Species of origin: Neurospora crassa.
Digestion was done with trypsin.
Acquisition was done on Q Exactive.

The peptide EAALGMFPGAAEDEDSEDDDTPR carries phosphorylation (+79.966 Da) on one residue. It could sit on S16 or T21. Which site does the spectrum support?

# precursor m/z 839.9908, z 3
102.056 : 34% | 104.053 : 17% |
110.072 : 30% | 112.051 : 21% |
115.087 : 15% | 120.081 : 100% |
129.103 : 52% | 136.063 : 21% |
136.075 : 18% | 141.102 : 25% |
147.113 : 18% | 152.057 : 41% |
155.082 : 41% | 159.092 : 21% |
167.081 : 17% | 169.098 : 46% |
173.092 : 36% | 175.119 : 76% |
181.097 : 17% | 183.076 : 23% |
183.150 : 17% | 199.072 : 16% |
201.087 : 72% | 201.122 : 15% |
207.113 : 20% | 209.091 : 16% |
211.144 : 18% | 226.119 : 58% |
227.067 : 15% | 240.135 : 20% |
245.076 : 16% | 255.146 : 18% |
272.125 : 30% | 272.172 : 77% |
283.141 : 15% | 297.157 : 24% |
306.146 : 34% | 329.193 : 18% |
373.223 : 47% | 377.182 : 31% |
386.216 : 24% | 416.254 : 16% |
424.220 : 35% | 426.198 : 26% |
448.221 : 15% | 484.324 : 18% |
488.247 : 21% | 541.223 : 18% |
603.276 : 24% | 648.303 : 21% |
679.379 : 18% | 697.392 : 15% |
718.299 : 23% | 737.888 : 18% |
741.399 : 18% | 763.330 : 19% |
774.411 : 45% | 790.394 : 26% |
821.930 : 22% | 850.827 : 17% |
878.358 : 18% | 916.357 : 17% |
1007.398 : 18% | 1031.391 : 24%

Position of the modification: S16. Written out: EAALGMFPGAAEDEDS[Phospho]EDDDTPR. Supporting ion data: y3 at 373.223, y5 at 603.276 and y6 at 718.299. Fit: S16, not T21.

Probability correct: 0.99
Matched peaks: 120.081 immonium F | 272.172 y2 | 175.119 y1 | 201.087 b2 | 226.119 internal PGA | 373.223 y3 | 173.092 a2 | 424.220 b5-H2O | 102.056 a1 | 272.125 b3 | 426.198 internal PGAAE | 297.157 internal PGAA | 603.276 y5 | 1031.391 y9-H3PO4 | 718.299 y6 | 183.076 b2-H2O | 488.247 y4 | 255.146 y2-NH3 | 541.223 internal PGAAED | 916.357 y8-H3PO4 | 104.053 immonium M | 850.827 y16-H3PO4++